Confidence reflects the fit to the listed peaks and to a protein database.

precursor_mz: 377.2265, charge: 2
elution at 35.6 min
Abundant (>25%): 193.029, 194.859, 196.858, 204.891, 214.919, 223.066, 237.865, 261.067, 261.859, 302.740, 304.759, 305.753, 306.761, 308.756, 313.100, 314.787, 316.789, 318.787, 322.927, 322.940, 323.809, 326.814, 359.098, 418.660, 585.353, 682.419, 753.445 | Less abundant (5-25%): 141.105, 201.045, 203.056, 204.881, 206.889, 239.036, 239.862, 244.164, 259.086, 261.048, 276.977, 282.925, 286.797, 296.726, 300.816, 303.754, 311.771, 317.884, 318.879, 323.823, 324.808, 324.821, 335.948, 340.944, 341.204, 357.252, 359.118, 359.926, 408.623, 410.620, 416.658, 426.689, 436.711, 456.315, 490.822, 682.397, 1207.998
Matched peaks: 244.164 -> y2 | 357.252 -> y3 | 456.315 -> y4 | 585.353 -> y5 | 682.419 -> y6 | 753.445 -> parent
Putative IDs:
* APEVLPK | probable
Formula: C35H60N8O10; Theoretical neutral mass: 752.4432 Da; Explained intensity: 11%; Order not shown by the fragments: P6-K7

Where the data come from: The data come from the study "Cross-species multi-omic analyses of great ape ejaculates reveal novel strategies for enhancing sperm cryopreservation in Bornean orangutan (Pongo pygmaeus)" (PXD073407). Species listed for the study: Pan troglodytes and Pongo pygmaeus. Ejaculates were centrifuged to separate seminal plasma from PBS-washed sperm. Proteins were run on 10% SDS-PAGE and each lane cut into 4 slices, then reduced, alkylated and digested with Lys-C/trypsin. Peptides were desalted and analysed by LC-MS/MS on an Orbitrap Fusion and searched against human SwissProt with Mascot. The digesting enzyme was trypsin. Which instrument? Orbitrap Fusion.